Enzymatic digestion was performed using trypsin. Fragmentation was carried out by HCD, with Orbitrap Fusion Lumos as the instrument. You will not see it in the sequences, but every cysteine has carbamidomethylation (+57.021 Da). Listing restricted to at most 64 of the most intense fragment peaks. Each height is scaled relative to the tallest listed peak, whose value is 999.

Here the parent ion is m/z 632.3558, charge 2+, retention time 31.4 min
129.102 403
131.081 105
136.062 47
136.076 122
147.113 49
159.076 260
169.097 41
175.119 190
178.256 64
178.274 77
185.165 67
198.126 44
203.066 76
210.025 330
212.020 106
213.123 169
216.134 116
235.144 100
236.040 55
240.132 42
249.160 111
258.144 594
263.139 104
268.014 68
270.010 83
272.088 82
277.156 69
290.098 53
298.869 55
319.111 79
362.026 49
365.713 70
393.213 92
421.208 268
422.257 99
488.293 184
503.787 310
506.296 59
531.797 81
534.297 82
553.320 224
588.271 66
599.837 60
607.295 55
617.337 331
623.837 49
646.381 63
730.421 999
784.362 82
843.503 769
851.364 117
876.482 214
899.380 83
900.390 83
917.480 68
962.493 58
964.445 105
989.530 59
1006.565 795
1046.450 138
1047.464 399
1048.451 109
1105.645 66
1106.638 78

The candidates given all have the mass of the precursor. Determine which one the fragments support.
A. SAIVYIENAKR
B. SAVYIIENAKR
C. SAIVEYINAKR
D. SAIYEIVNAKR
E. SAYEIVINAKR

Best fit: B
Matching the b and y ions to the spectrum gives 9 for A, 15 for B, 5 for C, 5 for D and 5 for E.

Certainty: 0.99
Annotation:
175.119  y1+
488.293  y4+
617.337  y5+
730.421  y6+
365.713  y6++
843.503  y7+
422.257  y7++
1006.565  y8+
503.787  y8++
1105.645  y9+
553.320  y9++
159.076  b2+
258.144  b3+
421.208  b4+
534.297  b5+
240.132  b3-H2O+
131.081  a2+
393.213  a4+
506.296  a5+
623.837  precursor-NH3++
235.144  internal VY-CO
249.160  internal YI-CO
263.139  internal VY
277.156  internal YI
136.076  imm. Y
1106.638  y9+ isotope